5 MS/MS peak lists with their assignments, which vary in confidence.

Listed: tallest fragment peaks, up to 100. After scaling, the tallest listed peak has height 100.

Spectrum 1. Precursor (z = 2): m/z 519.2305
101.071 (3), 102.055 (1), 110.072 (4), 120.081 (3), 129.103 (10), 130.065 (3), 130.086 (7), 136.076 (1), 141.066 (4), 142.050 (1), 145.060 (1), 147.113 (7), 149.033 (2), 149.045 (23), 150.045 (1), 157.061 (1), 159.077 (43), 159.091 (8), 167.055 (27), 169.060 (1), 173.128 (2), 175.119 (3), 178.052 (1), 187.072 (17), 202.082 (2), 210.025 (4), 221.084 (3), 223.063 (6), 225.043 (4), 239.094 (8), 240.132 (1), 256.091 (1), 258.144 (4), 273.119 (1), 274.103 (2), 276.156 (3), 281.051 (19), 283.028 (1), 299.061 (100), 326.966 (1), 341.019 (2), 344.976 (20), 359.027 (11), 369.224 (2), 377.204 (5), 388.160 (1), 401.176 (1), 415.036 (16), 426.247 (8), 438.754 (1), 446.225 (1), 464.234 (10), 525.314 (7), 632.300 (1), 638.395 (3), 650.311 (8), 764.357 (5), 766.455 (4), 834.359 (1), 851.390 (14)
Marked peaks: no ion series assigned
Best hit: none found

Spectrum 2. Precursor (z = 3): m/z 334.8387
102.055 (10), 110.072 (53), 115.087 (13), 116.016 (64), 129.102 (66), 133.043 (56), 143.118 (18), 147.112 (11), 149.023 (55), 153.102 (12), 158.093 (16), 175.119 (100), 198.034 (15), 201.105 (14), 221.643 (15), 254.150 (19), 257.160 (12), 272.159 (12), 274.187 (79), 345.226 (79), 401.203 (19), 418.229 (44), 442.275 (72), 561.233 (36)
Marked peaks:
175.119 y1+ +R
274.187 y2+ +V
345.226 y3+ +A
442.275 y4+ +P
221.643 y4++
272.159 b2+ +KE[+14.0157]
401.203 b3+ +E
201.105 b3++
561.233 b4+ +C[+57.0215]
158.093 y1-NH3+
257.160 y2-NH3+
254.150 b2-H2O+
102.055 immonium E
133.043 immonium C(cam)
Best hit: KE[+14.0157]EC[+57.0215]PAVR (fairly confident, 85%)
Mass error: -2.1 ppm
From protein: Protein disulfide-isomerase (P4HB, P07237)
Taxon: Homo sapiens

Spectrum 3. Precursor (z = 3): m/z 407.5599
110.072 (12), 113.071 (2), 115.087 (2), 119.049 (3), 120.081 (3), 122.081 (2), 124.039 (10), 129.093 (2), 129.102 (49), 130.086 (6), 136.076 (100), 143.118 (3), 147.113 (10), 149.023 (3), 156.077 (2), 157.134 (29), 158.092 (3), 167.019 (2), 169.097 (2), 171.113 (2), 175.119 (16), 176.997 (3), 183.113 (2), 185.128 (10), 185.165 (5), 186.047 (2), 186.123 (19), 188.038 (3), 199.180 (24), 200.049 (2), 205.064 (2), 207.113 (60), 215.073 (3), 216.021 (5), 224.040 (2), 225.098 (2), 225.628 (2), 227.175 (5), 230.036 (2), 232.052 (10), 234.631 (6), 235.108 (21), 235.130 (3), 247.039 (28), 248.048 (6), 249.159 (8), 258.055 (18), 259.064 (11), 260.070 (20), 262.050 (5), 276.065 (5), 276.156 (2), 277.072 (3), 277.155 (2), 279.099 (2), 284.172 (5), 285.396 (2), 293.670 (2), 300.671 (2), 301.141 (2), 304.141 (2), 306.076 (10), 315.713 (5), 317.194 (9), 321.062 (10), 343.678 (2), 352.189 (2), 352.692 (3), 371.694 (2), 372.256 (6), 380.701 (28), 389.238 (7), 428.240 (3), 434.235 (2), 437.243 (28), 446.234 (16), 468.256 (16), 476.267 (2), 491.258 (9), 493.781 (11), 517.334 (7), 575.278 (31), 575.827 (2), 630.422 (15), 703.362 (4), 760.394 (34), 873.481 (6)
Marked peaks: no ion series assigned
Best hit: no reliable match

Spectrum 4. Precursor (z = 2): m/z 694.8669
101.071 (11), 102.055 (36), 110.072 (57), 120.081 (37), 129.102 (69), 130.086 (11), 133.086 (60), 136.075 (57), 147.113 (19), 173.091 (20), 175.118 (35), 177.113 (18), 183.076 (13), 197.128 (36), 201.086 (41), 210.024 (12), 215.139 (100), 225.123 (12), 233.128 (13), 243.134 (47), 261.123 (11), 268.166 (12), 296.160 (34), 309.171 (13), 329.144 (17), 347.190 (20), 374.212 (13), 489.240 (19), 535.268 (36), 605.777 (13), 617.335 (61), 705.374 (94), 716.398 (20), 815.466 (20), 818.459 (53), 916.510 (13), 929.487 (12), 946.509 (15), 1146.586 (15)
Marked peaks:
147.113 y1+ +K
347.190 y3+ +GE[+14.0157]
535.268 y5+ +ST
705.374 y7+ +GL
818.459 y8+ +L
946.509 y9+ +Q
1146.586 y11+ +AE
243.134 b2+ +EL
129.102 y1-H2O+
130.086 y1-NH3+
929.487 y9-NH3+
225.123 b2-H2O+
296.160 b3-H2O+
102.055 a1+
215.139 a2+
173.091 AE-CO internal
183.076 AE-H2O internal
201.086 AE internal
329.144 AEQ internal
101.071 immonium Q
Best hit: ELAEQLGLSTGE[+14.0157]K (fairly confident, 90%)
Mass error: -0.2 ppm
From protein: Eukaryotic translation initiation factor 3 subunit G (EIF3G, O75821)
Taxon: Homo sapiens

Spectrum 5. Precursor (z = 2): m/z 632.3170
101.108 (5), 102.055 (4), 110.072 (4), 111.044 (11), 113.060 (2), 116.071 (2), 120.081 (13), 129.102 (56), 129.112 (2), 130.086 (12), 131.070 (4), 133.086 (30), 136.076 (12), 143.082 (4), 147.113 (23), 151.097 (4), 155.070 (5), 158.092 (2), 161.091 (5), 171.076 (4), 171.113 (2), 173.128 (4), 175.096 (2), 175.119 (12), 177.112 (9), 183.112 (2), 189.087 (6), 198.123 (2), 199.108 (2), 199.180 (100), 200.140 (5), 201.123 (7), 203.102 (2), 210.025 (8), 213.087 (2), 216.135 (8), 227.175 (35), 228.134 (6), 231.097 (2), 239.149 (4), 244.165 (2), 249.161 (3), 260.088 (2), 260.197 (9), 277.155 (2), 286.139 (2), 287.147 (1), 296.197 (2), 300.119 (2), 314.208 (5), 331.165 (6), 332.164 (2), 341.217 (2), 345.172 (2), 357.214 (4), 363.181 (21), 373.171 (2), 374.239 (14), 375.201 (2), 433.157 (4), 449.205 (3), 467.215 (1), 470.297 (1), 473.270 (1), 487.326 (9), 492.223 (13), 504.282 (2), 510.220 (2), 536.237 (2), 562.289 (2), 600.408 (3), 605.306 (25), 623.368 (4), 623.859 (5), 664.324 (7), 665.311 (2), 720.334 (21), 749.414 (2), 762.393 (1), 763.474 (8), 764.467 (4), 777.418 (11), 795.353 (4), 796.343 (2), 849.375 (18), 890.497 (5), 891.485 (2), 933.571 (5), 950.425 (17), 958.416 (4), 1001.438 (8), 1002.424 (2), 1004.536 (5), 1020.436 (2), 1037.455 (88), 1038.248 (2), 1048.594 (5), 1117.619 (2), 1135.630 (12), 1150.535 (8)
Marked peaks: no ion series assigned
Best hit: unknown

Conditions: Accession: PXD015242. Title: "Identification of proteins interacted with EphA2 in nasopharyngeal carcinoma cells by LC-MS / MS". This one is from Homo sapiens. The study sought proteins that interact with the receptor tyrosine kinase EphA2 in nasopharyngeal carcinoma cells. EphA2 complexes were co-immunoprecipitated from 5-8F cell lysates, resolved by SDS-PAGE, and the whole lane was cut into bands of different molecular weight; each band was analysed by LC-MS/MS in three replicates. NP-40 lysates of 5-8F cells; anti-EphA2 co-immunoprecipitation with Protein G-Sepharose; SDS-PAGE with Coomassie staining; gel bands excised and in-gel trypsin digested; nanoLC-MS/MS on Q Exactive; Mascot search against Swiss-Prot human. The protein sample was treated with trypsin for digestion. MS/MS on Q Exactive, fragmentation by HCD.